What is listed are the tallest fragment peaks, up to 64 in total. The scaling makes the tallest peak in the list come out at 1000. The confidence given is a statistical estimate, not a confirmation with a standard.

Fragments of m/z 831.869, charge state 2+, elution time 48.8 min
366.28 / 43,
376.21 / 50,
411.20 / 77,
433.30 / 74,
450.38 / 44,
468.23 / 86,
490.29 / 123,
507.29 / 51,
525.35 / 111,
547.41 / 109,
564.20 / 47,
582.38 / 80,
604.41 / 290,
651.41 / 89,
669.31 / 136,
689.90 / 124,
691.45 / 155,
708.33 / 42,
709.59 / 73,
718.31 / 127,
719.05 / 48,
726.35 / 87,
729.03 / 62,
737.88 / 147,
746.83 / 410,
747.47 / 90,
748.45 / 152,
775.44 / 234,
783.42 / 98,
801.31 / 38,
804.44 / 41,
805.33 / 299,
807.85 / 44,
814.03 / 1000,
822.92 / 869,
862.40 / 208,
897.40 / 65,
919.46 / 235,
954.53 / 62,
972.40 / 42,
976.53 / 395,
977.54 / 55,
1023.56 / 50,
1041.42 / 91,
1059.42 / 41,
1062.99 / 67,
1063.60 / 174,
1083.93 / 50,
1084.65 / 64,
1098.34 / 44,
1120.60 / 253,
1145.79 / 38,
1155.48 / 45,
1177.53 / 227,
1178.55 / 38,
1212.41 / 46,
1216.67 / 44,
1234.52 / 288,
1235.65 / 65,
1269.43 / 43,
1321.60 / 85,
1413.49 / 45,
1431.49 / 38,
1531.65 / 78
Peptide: LGGGGSGGGSGGGGGSGGGGGSGR
Estimated probability: 90%
Mods: none
Calculated monoisotopic mass: 1661.7102 Da
Matched intensity: 73%
Bonds covered: 20 of 23
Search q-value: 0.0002
Taxon: Trichonephila clavipes
Neutral mass: 1661.723 Da
Marked peaks: y4 = 376.21, y5 = 433.30, y6 = 490.29, y7 = 547.41, y8 = 604.41, y9 = 691.45, y10 = 748.45, y11 = 805.33, y12 = 862.40, y13 = 919.46, y14 = 976.53, y15 = 1063.60, y16 = 1120.60, y17 = 1177.53, y18 = 1234.52, y19 = 1321.60, y20++ = 689.90, y21++ = 718.31, y22++ = 746.83, y23++ = 775.44, b12 = 801.31, b15 = 972.40, b16 = 1059.42, y18-H2O = 1216.67, y22-H2O++ = 737.88, y23-H2O = 1531.65, b6-H2O = 411.20, b7-H2O = 468.23, b8-H2O = 525.35, b9-H2O = 582.38, b10-H2O = 669.31, b11-H2O = 726.35, b12-H2O = 783.42, b14-H2O = 897.40, b15-H2O = 954.53, precursor-H2O++ = 822.92, y14 isotope = 977.54, y17 isotope = 1178.55, y18 isotope = 1235.65

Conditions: Derived from Trichonephila clavipes. The sample: material: dragline silk. Digestion was done with trypsin. Acquired on LTQ Orbitrap. Fragment m/z values are accurate only to about 0.5.